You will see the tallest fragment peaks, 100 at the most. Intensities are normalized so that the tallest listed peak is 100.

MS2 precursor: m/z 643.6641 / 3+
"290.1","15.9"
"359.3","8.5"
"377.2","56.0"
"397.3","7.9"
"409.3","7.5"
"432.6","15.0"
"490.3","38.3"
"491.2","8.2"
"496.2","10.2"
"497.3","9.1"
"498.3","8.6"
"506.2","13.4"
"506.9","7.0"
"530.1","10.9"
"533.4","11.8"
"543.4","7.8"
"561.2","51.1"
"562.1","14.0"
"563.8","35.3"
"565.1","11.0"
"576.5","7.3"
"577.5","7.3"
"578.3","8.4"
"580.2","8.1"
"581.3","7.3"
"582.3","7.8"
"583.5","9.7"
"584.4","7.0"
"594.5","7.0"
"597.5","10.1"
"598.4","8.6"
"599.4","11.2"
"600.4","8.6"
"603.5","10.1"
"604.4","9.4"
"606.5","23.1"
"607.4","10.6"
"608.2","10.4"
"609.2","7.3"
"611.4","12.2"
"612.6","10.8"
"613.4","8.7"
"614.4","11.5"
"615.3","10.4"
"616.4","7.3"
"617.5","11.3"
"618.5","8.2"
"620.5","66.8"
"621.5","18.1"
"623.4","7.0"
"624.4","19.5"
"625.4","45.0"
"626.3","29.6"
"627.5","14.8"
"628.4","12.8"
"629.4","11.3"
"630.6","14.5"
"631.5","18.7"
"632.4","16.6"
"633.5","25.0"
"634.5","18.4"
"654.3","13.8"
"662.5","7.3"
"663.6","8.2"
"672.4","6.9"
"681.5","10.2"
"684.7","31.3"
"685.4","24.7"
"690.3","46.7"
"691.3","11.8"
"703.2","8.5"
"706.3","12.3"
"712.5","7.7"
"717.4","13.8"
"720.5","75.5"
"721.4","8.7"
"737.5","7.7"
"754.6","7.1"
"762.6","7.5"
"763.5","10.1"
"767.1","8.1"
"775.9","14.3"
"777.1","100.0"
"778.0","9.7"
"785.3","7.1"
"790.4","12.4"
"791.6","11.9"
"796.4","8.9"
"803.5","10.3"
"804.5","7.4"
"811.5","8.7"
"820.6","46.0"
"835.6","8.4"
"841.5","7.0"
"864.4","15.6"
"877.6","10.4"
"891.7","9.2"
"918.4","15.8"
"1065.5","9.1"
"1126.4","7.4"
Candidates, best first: {"AGHIPGALFFDIEALSDR": "99%"}
Mods: none | Monoisotopic mass: 1927.9792 Da | Error: -4.5 ppm | Share of listed intensity explained: 47% | Bonds covered: 11 of 17 | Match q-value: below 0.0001 | Precursor neutral mass: 1927.970 Da
Peak labels: 290.1 (y2), 377.2 (y3), 490.3 (y4), 561.2 (y5), 690.3 (y6), 803.5 (y7), 918.4 (y8), 1065.5 (y9), 663.6 (y11 2+), 775.9 (y14 2+), 717.4 (b8), 864.4 (b9), 506.2 (b10 2+), 1126.4 (b11), 563.8 (b11 2+), 620.5 (b12 2+), 684.7 (b13 2+), 720.5 (b14 2+), 777.1 (b15 2+), 820.6 (b16 2+), 543.4 (y5-H2O), 672.4 (y6-H2O), 785.3 (y7-H2O), 533.4 (y9 2+ or b6), 491.2 (y4 M+1), 562.1 (y5 M+1), 691.3 (y6 M+1)

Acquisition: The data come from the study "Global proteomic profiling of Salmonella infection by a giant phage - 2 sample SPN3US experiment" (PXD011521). The digesting enzyme was trypsin. The experiment used LTQ Orbitrap Velos as its mass spectrometer. Fragments were measured at unit resolution, so match them within 0.5 m/z.